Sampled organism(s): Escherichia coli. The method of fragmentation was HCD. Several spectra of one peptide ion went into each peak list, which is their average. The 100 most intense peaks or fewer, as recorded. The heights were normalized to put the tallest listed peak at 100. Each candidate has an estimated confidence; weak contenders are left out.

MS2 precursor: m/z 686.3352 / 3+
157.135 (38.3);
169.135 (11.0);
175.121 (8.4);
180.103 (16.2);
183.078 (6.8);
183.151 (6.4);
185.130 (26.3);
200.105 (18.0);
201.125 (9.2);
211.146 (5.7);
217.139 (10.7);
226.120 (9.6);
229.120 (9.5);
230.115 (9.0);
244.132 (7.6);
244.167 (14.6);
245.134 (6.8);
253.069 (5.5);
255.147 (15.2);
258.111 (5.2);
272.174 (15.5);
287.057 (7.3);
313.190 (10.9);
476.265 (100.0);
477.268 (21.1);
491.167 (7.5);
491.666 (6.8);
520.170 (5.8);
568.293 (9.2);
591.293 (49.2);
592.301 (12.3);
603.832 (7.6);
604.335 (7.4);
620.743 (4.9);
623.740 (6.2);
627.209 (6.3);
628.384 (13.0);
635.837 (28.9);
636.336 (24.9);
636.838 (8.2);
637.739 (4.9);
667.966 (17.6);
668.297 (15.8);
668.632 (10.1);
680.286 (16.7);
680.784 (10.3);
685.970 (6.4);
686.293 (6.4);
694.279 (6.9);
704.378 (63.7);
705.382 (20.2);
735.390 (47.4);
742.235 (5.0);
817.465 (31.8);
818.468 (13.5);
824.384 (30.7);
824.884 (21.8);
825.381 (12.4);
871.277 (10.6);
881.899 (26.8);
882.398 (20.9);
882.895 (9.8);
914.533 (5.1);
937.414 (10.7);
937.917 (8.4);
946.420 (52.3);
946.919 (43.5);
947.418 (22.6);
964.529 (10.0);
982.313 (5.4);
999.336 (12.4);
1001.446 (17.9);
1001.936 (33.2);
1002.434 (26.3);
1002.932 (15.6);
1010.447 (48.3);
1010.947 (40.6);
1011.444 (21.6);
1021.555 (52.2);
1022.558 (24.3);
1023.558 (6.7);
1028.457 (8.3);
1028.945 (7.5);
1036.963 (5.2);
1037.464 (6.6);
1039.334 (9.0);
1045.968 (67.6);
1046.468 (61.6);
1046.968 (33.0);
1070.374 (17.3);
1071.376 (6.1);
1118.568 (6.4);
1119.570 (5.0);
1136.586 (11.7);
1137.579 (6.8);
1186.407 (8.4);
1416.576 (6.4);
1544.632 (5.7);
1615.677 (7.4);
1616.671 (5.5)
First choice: IAQEDC[Carbamidomethyl]RYGFLLDGFPR
Posterior probability: 99%
Modifications: carbamidomethylation on C6 | Molecular formula: C92H137N25O27S | Explained intensity: 30% | Order not shown by the fragments: I1-A2, E4-Y8, G14-F15
Assignments:
  157.135 a(2)
  175.121 y(1)
  185.130 b(2)
  255.147 y(2)-NH3
  272.174 y(2)
  313.190 b(3)
  476.265 y(4)
  477.268 y(4) isotope
  591.293 y(5)
  592.301 y(5) isotope
  704.378 y(6)
  705.382 y(6) isotope
  817.465 y(7)
  818.468 y(7) isotope
  964.529 y(8)
  1021.555 y(9)
  1022.558 y(9) isotope
  1023.558 y(9) 2nd isotope